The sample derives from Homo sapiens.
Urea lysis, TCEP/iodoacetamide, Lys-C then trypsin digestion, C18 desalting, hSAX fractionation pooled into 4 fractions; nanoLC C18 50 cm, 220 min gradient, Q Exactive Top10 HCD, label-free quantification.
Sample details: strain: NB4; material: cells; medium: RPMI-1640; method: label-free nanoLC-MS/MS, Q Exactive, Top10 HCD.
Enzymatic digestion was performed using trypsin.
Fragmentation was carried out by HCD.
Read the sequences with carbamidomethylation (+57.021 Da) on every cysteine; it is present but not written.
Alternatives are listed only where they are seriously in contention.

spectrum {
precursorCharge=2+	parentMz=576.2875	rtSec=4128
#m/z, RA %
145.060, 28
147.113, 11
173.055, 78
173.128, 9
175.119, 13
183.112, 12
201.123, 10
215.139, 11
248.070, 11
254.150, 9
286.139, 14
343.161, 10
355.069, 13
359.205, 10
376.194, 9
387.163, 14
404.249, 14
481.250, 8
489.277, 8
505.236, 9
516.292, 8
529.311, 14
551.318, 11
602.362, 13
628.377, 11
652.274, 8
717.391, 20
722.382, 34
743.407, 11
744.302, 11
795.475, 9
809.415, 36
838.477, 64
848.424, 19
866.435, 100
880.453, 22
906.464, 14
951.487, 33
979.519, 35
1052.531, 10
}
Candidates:
1) [Carbamyl]-ELGSGNFGTVK, 99%
Mods: carbamylation on the N-terminus; Elemental formula: C49H78N14O18; Calculated monoisotopic mass: 1150.5619 Da; Mass error: -1.2 ppm; Protein's organism: Homo sapiens; Neutral mass: 1150.560 Da
Fragment assignments: 145.060 (a_1), 147.113 (y_1), 173.055 (b_1), 173.128 (int(TV-CO)), 183.112 (int(TV-H2O)), 201.123 (int(TV)), 286.139 (b_2), 343.161 (b_3), 404.249 (y_4), 551.318 (y_5), 722.382 (y_7), 809.415 (y_8), 848.424 (y_9-H2O), 866.435 (y_9), 979.519 (y_10)